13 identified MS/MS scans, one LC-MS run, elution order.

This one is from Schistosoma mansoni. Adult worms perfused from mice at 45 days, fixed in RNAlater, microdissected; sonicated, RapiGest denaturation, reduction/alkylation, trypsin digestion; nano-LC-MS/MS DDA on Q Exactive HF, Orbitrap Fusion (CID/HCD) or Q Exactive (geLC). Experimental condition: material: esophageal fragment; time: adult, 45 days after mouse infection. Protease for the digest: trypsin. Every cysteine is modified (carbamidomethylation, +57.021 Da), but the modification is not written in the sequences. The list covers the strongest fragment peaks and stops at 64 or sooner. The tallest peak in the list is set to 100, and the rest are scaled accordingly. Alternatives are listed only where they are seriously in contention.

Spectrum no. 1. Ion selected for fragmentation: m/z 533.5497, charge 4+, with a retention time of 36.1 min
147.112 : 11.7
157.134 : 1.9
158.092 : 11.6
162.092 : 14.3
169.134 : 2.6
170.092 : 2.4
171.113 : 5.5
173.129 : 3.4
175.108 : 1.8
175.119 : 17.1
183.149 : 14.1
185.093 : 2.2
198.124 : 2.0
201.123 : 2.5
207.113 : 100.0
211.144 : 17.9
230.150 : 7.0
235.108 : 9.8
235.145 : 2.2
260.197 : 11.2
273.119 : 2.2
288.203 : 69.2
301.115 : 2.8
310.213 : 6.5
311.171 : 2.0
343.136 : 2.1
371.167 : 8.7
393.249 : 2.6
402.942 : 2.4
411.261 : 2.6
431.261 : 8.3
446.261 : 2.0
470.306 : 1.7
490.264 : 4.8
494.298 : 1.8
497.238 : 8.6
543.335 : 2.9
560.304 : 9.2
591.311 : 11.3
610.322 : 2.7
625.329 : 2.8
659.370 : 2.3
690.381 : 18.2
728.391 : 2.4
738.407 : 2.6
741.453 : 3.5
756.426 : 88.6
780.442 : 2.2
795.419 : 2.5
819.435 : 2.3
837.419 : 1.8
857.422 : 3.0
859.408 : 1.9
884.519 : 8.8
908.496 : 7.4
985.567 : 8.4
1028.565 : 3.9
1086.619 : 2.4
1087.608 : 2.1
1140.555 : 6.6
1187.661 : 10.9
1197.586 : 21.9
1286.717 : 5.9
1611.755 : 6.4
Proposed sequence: SFNASKPLVTTTKPVNGELK
Posterior probability: 99%
Precursor mass error: +0.6 ppm
Backbone bonds with an ion: 11 of 19
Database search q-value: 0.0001
Source protein: Erythrocyte membrane protein, putative (A0A5K4F7L8)
Location: 597-616
Neutral mass: 2130.170 Da
Interpreted peaks:
207.113 → a2
756.426 → y7
211.144 → PL internal
183.149 → PL-CO internal
147.112 → y1
260.197 → y2
1187.661 → y11
235.108 → b2
560.304 → y5
884.519 → y8
497.238 → PVNGE internal
985.567 → y9
230.150 → TK internal
310.213 → PLV internal
173.129 → VT-CO internal
301.115 → NGE internal
610.322 → PVNGEL internal
411.261 → PLVT internal
201.123 → VT internal
728.391 → b14-NH3^2
1086.619 → y10
659.370 → y6
273.119 → NAS internal
311.171 → PVN internal
446.261 → y4

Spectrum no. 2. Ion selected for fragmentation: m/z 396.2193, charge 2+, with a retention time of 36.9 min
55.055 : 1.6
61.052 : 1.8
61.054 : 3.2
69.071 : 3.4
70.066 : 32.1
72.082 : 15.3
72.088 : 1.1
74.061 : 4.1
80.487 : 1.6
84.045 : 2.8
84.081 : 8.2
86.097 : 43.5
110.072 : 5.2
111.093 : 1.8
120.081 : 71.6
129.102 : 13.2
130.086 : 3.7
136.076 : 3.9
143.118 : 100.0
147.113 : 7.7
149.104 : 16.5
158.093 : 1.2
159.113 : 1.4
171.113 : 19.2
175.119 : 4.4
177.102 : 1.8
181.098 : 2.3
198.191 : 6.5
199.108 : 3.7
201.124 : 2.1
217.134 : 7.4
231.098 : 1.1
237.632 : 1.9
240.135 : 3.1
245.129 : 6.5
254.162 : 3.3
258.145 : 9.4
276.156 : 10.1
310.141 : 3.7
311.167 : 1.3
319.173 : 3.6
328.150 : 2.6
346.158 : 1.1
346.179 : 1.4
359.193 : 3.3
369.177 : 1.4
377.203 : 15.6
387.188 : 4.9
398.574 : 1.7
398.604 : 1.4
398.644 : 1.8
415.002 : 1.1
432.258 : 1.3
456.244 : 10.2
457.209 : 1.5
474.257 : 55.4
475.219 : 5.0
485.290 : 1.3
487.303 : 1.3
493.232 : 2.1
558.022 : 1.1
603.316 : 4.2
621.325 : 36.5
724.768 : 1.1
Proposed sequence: GIFPTEK
Posterior probability: 99%
Precursor mass error: +1.9 ppm
Backbone bonds with an ion: 5 of 6
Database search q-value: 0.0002
Source protein: Spectrin beta chain (A0A3Q0KNV9)
Location: 1244-1250
Neutral mass: 790.424 Da
Interpreted peaks:
143.118 → a2
120.081 → immonium F
474.257 → y4
86.097 → immonium L/I
621.325 → y5
70.066 → immonium P
171.113 → b2
377.203 → y3
129.102 → y1-H2O
456.244 → y4-H2O
276.156 → y2
258.145 → y2-H2O
84.081 → immonium K-NH3
147.113 → y1
217.134 → FP-CO internal
245.129 → FP internal
475.219 → FPTE internal
603.316 → y5-H2O
74.061 → immonium T
199.108 → PT internal
130.086 → y1-NH3
310.141 → PTE-H2O internal
359.193 → y3-H2O
84.045 → immonium E-H2O
328.150 → PTE internal
181.098 → PT-H2O internal
237.632 → y4^2
346.179 → FPT internal
311.167 → y5^2
231.098 → TE internal

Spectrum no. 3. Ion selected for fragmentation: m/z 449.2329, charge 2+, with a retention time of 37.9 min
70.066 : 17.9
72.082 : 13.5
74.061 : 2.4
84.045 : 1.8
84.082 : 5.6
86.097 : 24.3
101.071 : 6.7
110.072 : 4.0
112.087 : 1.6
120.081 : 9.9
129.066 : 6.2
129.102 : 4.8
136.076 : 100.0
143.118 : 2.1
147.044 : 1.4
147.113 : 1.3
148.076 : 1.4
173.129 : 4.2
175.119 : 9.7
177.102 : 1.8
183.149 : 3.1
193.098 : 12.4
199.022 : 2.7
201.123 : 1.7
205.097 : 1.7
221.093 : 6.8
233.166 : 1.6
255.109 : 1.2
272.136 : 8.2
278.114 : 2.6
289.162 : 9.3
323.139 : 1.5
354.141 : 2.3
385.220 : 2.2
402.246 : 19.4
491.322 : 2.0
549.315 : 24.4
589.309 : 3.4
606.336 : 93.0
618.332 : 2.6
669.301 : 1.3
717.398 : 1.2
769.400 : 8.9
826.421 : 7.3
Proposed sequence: AGYGFINR
Posterior probability: 99%
Precursor mass error: +0.9 ppm
Backbone bonds with an ion: 7 of 7
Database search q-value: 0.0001
Source protein: Y-box binding protein (Q27277)
Location: 37-44
Neutral mass: 896.451 Da
Interpreted peaks:
136.076 → immonium Y
606.336 → y5
549.315 → y4
86.097 → immonium L/I
402.246 → y3
193.098 → GY-CO internal
120.081 → immonium F
175.119 → y1
289.162 → y2
769.400 → y6
272.136 → y2-NH3
826.421 → y7
221.093 → GY internal
101.071 → a2
129.066 → b2
589.309 → y5-NH3
278.114 → GYG internal
385.220 → y3-NH3
177.102 → GF-CO internal
205.097 → GF internal
112.087 → immonium R-NH3
Likely interfering peptide: TDHPFAPITVVSNNRK, 4+, precursor 449.74. Ions: y1 147.113, b3 354.141, y5 618.332, b6 669.301, y6 717.398

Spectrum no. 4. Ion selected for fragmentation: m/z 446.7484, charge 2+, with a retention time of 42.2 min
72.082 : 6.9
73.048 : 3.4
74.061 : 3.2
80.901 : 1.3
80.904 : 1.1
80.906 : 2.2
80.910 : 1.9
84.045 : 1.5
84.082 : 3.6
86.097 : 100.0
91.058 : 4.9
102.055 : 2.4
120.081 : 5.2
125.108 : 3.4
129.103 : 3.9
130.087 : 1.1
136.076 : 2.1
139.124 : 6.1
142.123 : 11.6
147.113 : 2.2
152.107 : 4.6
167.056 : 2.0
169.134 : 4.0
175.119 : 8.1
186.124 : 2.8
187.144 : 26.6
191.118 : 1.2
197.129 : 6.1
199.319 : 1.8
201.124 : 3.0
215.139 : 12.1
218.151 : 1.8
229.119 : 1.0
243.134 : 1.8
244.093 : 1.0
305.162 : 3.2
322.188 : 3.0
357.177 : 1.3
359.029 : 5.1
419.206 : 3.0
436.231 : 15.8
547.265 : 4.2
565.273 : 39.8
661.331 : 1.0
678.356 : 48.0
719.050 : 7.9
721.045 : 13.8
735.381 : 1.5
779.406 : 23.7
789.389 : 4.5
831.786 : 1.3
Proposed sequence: LTIENFR
Posterior probability: 99%
Precursor mass error: +0.9 ppm
Backbone bonds with an ion: 6 of 6
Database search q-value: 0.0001
Neutral mass: 891.482 Da
Interpreted peaks:
86.097 → immonium L/I
678.356 → y5
565.273 → y4
187.144 → a2
779.406 → y6
436.231 → y3
215.139 → b2
175.119 → y1
197.129 → b2-H2O
120.081 → immonium F
547.265 → y4-H2O
305.162 → y2-NH3
74.061 → immonium T
322.188 → y2
419.206 → y3-NH3
102.055 → immonium E
243.134 → IE internal
84.045 → immonium E-H2O
357.177 → IEN internal
244.093 → EN internal
661.331 → y5-NH3

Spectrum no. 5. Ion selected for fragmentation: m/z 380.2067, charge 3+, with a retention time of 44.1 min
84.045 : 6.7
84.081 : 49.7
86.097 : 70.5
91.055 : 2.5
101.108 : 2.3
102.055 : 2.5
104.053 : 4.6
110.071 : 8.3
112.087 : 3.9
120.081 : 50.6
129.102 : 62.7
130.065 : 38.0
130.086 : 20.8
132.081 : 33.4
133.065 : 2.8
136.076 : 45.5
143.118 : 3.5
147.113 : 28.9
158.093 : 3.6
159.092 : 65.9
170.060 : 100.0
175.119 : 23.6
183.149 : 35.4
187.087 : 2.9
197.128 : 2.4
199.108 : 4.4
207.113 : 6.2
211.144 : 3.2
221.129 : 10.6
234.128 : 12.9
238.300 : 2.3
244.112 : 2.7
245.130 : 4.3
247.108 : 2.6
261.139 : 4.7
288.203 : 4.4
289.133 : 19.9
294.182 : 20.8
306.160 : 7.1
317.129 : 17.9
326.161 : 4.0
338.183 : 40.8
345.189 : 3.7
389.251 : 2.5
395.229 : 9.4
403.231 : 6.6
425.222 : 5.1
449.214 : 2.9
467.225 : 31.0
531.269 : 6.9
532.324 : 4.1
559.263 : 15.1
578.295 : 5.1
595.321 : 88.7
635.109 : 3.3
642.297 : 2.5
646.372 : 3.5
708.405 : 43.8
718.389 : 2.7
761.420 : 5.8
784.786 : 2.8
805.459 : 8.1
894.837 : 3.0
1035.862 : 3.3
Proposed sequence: WFPIKEYR
Posterior probability: 99%
Precursor mass error: +1.0 ppm
Backbone bonds with an ion: 6 of 7
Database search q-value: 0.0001
Source protein: Glycosyl transferase (C4Q4G9)
Location: 63-70
Neutral mass: 1137.598 Da
Interpreted peaks:
595.321 → y4
86.097 → immonium L/I
159.092 → immonium W
120.081 → immonium F
84.081 → immonium K-NH3
136.076 → immonium Y
708.405 → y5
338.183 → y2
183.149 → PI-CO internal
467.225 → y3
175.119 → y1
805.459 → y6
306.160 → a2
84.045 → immonium E-H2O
403.231 → y6^2
578.295 → y4-NH3
245.130 → FP internal
112.087 → immonium R-NH3
158.093 → y1-NH3
211.144 → PI internal
449.214 → y3-H2O
102.055 → immonium E
101.108 → immonium K

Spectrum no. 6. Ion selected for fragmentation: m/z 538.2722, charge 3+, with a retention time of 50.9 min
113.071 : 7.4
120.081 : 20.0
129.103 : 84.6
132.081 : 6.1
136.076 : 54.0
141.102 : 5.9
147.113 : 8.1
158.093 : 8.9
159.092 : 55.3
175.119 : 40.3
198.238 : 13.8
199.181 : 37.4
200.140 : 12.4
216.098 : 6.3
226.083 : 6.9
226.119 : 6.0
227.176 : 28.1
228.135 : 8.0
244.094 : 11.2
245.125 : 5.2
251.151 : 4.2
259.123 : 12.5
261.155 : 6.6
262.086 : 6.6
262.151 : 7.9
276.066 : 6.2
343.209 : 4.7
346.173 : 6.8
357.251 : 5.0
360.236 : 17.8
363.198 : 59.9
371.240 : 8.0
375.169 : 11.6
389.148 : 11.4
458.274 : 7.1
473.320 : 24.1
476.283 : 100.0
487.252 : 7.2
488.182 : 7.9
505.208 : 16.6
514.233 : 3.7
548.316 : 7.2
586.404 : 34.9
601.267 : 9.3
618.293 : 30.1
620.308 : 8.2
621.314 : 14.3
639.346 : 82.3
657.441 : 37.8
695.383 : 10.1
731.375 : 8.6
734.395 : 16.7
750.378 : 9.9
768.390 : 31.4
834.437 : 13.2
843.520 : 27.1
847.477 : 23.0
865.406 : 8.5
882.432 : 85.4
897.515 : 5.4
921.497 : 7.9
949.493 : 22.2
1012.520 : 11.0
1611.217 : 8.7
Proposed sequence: DKM[Oxidation]NLLNEYLTSR
Posterior probability: 95%
Precursor mass error: +1.3 ppm
Backbone bonds with an ion: 9 of 12
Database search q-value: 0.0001
Source protein: Secreted protein (A0A5K4F4B1)
Location: 40-52
Neutral mass: 1611.795 Da
Interpreted peaks:
476.283 → y4
882.432 → y7
639.346 → y5
363.198 → y3
136.076 → immonium Y
175.119 → y1
199.181 → LL-CO internal
768.390 → y6
618.293 → b5
227.176 → LL internal
505.208 → b4
200.140 → NL-CO internal
375.169 → M[Oxidation]NL internal
244.094 → NE internal
750.378 → y6-H2O
601.267 → b5-NH3
158.093 → y1-NH3
731.375 → b6
865.406 → y7-NH3
228.135 → NL internal
488.182 → b4-NH3
262.151 → y2
458.274 → y4-H2O
226.083 → NE-H2O internal
346.173 → y3-NH3
262.086 → M[Oxidation]N internal
216.098 → NE-CO internal
226.119 → b2-H2O
245.125 → y2-NH3

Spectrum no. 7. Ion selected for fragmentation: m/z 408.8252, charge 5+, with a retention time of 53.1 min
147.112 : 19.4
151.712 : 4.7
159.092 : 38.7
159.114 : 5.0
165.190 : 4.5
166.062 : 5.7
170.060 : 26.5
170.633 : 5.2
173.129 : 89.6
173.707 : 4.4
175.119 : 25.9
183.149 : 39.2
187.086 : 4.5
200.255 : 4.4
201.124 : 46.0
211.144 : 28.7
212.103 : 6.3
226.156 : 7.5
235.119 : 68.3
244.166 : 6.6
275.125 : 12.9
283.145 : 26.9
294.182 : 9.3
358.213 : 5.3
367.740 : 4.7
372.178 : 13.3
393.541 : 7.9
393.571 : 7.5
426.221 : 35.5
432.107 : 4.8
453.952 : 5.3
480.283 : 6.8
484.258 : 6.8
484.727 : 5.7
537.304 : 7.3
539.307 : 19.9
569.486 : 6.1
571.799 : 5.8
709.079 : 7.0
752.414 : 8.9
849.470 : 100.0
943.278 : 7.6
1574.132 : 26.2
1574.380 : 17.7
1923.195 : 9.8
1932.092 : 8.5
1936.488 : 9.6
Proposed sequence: SLVPIFYPHHPNVLHNR
Posterior probability: 90%
Precursor mass error: +2.1 ppm
Backbone bonds with an ion: 6 of 16
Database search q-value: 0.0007
Source protein: Ras-associating domain-containing protein (A0A3Q0KQU8)
Location: 65-81
Neutral mass: 2039.090 Da
Interpreted peaks:
849.470 → y7
173.129 → a2
201.124 → b2
426.221 → y3
175.119 → y1
539.307 → y4
372.178 → PHH internal
752.414 → y6
358.213 → PIF internal

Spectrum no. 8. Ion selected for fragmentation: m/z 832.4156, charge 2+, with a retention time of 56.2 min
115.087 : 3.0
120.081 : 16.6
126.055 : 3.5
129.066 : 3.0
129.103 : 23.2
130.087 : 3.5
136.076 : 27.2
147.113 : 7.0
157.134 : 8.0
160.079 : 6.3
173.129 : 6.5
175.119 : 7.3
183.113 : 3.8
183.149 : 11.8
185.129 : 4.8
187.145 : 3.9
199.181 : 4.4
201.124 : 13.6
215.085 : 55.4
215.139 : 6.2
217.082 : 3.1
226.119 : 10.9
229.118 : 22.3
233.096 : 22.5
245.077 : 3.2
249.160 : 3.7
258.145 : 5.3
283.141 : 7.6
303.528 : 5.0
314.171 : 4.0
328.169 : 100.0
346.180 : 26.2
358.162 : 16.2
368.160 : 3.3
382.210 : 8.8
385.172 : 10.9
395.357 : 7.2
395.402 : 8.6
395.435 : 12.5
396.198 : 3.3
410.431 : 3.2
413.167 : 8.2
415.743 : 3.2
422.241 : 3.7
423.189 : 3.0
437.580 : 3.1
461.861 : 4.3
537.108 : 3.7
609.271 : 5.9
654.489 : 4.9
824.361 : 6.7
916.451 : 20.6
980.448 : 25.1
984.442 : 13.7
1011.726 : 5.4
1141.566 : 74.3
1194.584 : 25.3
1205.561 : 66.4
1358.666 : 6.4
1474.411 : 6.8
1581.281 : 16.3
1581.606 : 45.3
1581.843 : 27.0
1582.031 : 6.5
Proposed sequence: MTIIPQGVSQWM[Oxidation]EK
Posterior probability: 99%
Precursor mass error: +3.4 ppm
Backbone bonds with an ion: 8 of 13
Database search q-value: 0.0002
Source protein: Putative macroglobulin/complement (A0A3Q0KJ08)
Location: 901-914
Neutral mass: 1662.817 Da
Interpreted peaks:
328.169 → b3-H2O
1141.566 → y10-CH4SO
1205.561 → y10
215.085 → b2-H2O
346.180 → b3
980.448 → y8
129.103 → y1-H2O
233.096 → b2
916.451 → y8-CH4SO
382.210 → PQGV internal
283.141 → PQG internal
147.113 → y1
824.361 → y6
609.271 → y4
258.145 → y2-H2O
130.087 → y1-NH3
423.189 → y3

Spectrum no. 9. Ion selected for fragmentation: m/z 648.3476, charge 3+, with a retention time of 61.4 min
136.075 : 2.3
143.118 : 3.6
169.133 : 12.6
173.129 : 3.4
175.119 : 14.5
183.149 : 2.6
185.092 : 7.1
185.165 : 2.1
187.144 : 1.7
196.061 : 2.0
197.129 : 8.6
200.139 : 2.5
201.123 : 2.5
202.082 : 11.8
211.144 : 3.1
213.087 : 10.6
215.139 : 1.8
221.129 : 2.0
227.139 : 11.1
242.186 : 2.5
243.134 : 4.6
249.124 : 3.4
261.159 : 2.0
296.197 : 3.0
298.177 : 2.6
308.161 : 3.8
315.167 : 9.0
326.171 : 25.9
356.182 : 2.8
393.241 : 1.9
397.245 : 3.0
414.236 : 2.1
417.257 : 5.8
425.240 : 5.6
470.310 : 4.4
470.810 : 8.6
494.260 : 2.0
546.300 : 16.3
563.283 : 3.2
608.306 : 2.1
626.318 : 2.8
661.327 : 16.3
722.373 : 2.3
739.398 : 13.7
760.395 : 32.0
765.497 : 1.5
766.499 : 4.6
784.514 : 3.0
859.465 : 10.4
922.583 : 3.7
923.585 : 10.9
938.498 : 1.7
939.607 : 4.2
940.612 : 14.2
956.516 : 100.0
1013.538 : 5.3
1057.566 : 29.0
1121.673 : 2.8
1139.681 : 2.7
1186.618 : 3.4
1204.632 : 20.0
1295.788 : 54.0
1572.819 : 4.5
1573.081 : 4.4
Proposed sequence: DPLVSNLFTPVVDEGGKR
Posterior probability: 99%
Precursor mass error: +2.6 ppm
Backbone bonds with an ion: 13 of 17
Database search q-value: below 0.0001
Source protein: Paramyosin (A0A3Q0KIL4)
Location: 608-625
Neutral mass: 1942.021 Da
Interpreted peaks:
956.516 → y9
760.395 → y7
1057.566 → y10
326.171 → b3
1204.632 → y11
546.300 → y5
661.327 → y6
175.119 → y1
739.398 → b7
169.133 → PV-CO internal
202.082 → SN internal
213.087 → b2
859.465 → y8
315.167 → SNL internal
197.129 → PV internal
185.092 → a2
417.257 → y4
425.240 → b4
308.161 → b3-H2O
1186.618 → y11-H2O
249.124 → FT internal
211.144 → PL internal
397.245 → a4
296.197 → PVV internal
626.318 → b6
183.149 → PL-CO internal
298.177 → a3
722.373 → b7-NH3
608.306 → b6-H2O
414.236 → LVSN internal
221.129 → FT-CO internal
261.159 → LF internal
494.260 → b5-H2O
938.498 → y9-H2O

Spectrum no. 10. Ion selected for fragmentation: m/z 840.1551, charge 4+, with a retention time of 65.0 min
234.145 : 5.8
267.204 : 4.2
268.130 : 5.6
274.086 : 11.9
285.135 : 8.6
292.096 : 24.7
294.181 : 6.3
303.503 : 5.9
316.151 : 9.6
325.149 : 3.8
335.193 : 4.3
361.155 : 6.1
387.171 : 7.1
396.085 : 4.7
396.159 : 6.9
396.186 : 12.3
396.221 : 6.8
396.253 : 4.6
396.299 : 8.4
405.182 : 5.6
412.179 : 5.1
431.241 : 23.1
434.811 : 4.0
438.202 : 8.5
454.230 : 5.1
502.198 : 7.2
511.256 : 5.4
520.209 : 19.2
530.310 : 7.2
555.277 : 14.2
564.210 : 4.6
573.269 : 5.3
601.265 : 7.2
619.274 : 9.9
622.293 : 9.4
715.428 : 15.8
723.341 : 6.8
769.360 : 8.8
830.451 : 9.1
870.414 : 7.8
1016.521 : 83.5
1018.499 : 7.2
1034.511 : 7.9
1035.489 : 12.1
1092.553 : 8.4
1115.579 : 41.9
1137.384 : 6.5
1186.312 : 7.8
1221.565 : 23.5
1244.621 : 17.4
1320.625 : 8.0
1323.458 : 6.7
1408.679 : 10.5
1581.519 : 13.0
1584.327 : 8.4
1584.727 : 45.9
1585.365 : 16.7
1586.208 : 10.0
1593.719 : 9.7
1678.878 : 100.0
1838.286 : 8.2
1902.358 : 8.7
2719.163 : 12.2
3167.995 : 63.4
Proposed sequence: M[Oxidation]GSLDVPSTGSVNDFLKDAYEVGEDGKVHFK
Posterior probability: 90%
Precursor mass error: +1.3 ppm
Backbone bonds with an ion: 12 of 30
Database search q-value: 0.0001
Neutral mass: 3356.591 Da
Interpreted peaks:
1016.521 → y9
1115.579 → y10
292.096 → b3
431.241 → y3
520.209 → b5
1244.621 → y11
715.428 → y6
555.277 → b6-CH4SO
274.086 → b3-H2O
619.274 → b6
316.151 → SLD internal
830.451 → y7
601.265 → b6-H2O
530.310 → y4
502.198 → b5-H2O
387.171 → b4-H2O
294.181 → y2
405.182 → b4

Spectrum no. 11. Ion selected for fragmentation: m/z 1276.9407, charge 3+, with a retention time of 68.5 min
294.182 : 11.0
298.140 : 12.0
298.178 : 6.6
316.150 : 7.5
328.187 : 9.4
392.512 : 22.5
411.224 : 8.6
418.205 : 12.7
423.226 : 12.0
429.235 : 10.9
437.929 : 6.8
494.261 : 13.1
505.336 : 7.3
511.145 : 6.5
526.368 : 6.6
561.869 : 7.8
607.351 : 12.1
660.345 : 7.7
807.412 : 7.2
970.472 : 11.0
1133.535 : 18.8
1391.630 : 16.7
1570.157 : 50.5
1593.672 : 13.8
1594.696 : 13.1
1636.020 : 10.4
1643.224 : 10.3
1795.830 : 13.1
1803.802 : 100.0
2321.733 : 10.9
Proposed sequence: LDVTPPVEALSASAFGNNNQPLSDEEYYFNKNER
Posterior probability: 90%
Precursor mass error: +2.3 ppm
Backbone bonds with an ion: 10 of 33
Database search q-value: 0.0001
Neutral mass: 3827.800 Da
Interpreted peaks:
1803.802 → y14
1133.535 → y8
1391.630 → y10
1593.672 → y12
494.261 → PPVEA internal
418.205 → y3
298.140 → DVT-H2O internal
423.226 → PPVE internal
294.182 → PPV internal
970.472 → y7
429.235 → b4
328.187 → b3
411.224 → b4-H2O
660.345 → y5
316.150 → DVT internal
807.412 → y6
298.178 → VTP internal

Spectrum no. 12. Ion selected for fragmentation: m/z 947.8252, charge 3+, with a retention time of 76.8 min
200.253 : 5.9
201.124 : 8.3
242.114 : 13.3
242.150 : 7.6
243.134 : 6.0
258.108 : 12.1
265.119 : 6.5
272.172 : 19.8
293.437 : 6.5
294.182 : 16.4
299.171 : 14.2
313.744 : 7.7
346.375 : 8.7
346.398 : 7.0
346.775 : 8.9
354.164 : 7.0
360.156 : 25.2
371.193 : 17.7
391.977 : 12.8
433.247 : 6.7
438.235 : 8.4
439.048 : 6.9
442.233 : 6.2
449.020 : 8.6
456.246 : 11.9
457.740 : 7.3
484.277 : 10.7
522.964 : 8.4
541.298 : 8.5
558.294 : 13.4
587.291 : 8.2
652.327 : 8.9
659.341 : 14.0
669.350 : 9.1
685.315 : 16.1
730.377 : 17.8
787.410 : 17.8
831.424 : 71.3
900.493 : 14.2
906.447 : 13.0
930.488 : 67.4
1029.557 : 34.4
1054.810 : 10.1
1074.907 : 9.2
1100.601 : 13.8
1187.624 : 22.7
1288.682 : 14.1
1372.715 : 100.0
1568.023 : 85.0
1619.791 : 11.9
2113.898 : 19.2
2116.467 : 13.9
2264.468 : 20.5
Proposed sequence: GQIQELISPGSLTNDTSAVVTATTYFK
Posterior probability: 90%
Precursor mass error: +3.3 ppm
Backbone bonds with an ion: 12 of 26
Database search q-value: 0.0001
Neutral mass: 2840.454 Da
Interpreted peaks:
831.424 → y7
930.488 → y8
1029.557 → y9
1187.624 → y11
730.377 → y6
371.193 → IQE internal
294.182 → y2
299.171 → b3
1288.682 → y12
659.341 → y5
1100.601 → y10
558.294 → y4
242.114 → SPG internal
456.246 → PGSLT internal
484.277 → IQEL internal
669.350 → b6
652.327 → b6-NH3

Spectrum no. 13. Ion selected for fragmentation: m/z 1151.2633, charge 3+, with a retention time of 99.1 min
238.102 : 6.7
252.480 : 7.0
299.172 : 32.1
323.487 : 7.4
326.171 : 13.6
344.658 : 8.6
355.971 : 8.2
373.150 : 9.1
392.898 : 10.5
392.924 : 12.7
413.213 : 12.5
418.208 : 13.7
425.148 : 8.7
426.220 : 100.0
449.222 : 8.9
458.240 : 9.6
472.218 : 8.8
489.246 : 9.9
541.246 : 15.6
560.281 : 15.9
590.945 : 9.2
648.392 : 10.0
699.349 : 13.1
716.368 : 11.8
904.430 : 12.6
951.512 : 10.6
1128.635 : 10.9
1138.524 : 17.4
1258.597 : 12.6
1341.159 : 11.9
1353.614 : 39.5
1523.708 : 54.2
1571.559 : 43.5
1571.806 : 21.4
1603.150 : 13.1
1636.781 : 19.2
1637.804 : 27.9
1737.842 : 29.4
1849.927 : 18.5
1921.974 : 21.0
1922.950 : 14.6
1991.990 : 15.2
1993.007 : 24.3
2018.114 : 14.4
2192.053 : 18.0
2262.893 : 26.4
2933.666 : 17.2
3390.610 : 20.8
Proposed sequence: NIANFGVIGGGFIGAAAALTLGLSQSFYTVDGGHR
Posterior probability: 90%
Precursor mass error: -0.1 ppm
Backbone bonds with an ion: 13 of 34
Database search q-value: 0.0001
Source protein: Prohibitin (G4VS58)
Location: 6-40
Neutral mass: 3450.768 Da
Interpreted peaks:
426.220 → y4
1523.708 → y14
1353.614 → y12
299.172 → b3
1737.842 → y16
1993.007 → y19
1921.974 → y18
1138.524 → y10
560.281 → b5
541.246 → y5
418.208 → NFGV internal
699.349 → b7-NH3
904.430 → y8
413.213 → b4
716.368 → b7